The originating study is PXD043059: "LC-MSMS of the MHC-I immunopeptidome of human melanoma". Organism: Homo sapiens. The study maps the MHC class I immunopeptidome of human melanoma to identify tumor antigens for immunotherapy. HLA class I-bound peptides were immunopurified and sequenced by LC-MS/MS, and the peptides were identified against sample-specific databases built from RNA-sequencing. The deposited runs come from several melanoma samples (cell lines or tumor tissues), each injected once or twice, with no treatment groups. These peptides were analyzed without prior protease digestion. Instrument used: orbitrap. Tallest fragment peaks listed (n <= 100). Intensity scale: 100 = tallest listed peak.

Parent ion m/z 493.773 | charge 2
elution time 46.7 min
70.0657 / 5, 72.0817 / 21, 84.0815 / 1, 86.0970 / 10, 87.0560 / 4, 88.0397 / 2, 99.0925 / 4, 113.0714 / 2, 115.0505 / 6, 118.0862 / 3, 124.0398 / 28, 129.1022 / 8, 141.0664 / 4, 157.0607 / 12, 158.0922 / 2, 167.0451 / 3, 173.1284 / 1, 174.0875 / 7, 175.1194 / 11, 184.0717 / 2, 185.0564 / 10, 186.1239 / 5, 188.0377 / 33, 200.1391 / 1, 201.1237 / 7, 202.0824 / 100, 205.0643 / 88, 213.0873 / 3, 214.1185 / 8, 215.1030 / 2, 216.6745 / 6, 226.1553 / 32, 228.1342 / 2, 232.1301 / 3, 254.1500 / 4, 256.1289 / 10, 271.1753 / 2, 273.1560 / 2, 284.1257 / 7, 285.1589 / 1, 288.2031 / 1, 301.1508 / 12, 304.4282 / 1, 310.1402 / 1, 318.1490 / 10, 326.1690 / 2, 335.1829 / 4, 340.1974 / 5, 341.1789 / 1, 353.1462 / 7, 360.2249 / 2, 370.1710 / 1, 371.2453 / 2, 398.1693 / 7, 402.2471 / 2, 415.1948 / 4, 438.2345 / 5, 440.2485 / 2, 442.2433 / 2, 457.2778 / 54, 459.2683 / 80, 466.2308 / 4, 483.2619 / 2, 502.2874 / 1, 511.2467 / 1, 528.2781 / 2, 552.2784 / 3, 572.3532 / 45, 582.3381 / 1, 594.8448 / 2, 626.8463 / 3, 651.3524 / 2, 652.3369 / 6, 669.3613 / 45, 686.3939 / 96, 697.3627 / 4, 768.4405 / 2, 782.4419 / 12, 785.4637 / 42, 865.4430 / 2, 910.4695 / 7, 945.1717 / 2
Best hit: SNVNIGNLR, probability 99%
Mods: none
Formula: C40H71N15O14
Share of listed intensity explained: 52%
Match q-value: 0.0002
Source protein: Phosphatidylinositide phosphatase SAC2 (INPP5F, Q9Y2H2)
Residues: 793-801
Neutral mass: 985.531 Da
Ion assignments:
y1: 175.1194
y2: 288.2031
y3: 402.2471
y4: 459.2683
y5: 572.3532
y6: 686.3939
y7: 785.4637
b2: 202.0824
b3: 301.1508
b4: 415.1948
b5: 528.2781
y1-NH3: 158.0922
y2-NH3: 271.1753
y4-NH3: 442.2433
y7-NH3: 768.4405
b2-H2O: 184.0717
b2-NH3: 185.0564
b3-NH3: 284.1257
b4-NH3: 398.1693
b5-NH3: 511.2467
a2: 174.0875
a3: 273.1560
internal NV-CO: 186.1239
internal NI-CO: 200.1391
internal NV: 214.1185
internal NI: 228.1342
immonium V: 72.0817
immonium L/I: 86.0970
immonium N: 87.0560
Likely also present: GM[Oxidation]LPDPKNV (2+), giving y1 118.0862, b2 205.0643, y2 232.1301, b3 318.1490, y3 360.2249, y4 457.2778, y6 669.3613, y7 782.4419